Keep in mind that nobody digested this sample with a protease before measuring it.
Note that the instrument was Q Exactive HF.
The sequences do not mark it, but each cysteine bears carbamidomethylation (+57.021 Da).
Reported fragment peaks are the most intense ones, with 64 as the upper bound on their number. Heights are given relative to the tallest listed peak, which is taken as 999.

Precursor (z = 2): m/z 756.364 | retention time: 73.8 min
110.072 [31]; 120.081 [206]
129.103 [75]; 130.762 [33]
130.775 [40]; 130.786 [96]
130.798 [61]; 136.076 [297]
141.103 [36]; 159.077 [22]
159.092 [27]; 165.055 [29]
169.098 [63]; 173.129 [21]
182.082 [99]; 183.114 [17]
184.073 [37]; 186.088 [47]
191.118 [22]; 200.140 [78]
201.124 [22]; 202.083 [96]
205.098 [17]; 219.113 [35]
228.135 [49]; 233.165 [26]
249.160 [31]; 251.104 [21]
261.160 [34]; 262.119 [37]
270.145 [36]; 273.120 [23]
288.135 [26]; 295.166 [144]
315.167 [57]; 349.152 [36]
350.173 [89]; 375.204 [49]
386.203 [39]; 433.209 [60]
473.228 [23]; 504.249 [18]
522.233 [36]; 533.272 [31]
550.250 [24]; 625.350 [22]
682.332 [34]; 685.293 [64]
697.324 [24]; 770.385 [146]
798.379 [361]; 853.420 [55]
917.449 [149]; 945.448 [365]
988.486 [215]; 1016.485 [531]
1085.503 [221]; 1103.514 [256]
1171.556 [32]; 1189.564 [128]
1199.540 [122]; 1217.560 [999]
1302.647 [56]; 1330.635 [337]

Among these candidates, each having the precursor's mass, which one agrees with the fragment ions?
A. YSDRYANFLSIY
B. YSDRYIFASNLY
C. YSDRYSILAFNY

B
Matched b and y ion counts: 7 for A, 12 for B and 5 for C.

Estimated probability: 99%
Ions assigned: y_1 at 182.08; y_2 at 295.17; b_2 at 251.10; b_4 at 522.23; b_5 at 685.29; b_6 at 798.38; b_7 at 945.45; b_7++ at 473.23; b_8 at 1016.49; b_9 at 1103.51; b_10 at 1217.56; b_11 at 1330.64; y_5-NH3 at 550.25; y_6-NH3 at 697.32; b_9-H2O at 1085.50; b_10-H2O at 1199.54; a_6 at 770.39; a_7 at 917.45; a_8 at 988.49; a_10 at 1189.56; a_11 at 1302.65; AS internal at 159.08; SN-H2O internal at 184.07; FA-CO internal at 191.12; NL-CO internal at 200.14; SN internal at 202.08; FA internal at 219.11; NL internal at 228.14; IF-CO internal at 233.17; IF internal at 261.16; ASN internal at 273.12; SNL internal at 315.17; ASNL internal at 386.20; imm(F) at 120.08; imm(Y) at 136.08